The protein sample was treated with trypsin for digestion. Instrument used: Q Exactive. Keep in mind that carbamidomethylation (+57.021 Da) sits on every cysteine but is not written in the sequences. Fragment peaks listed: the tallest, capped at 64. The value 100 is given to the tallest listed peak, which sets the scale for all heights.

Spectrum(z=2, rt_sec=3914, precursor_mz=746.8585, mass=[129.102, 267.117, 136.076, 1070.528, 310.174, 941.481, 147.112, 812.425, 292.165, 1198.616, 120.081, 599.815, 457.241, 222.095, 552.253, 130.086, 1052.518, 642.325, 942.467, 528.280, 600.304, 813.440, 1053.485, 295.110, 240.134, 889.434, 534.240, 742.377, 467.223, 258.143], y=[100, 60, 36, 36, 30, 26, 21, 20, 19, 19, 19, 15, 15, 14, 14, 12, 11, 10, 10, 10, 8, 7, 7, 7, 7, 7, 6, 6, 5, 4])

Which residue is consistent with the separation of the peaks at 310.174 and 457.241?
Delta = 147.067; match: phenylalanine (F) (residue mass 147.068).

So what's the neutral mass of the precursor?
1491.702 Da; that is (m/z − 1.00728) times 2.

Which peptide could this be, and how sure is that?
MYKEEGLNAFYK [99%]

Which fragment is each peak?
| m/z | ion |
|---|---|
| 120.081 | imm F |
| 129.102 | y1-H2O |
| 130.086 | y1-NH3 |
| 136.076 | imm Y |
| 147.112 | y1 |
| 240.134 | int. KE-H2O |
| 258.143 | int. KE |
| 267.117 | a2 |
| 292.165 | y2-H2O |
| 295.110 | b2 |
| 310.174 | y2 |
| 457.241 | y3 |
| 528.280 | y4 |
| 534.240 | b4-H2O |
| 552.253 | b4 |
| 599.815 | y10²⁺ |
| 642.325 | y5 |
| 812.425 | y7 |
| 941.481 | y8 |
| 1052.518 | y9-H2O |
| 1053.485 | y9-NH3 |
| 1070.528 | y9 |
| 1198.616 | y10 |

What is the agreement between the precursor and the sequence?
Calculated m/z 746.8607 implies an error of -2.9 ppm.

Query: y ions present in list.
y1, y2, y3, y4, y5, y7, y8, y9 and y10.

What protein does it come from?
Solute carrier family 25 member 3 (Slc25a3, P16036), residues 201 to 212.

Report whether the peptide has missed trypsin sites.
1; cleavage was missed after K3.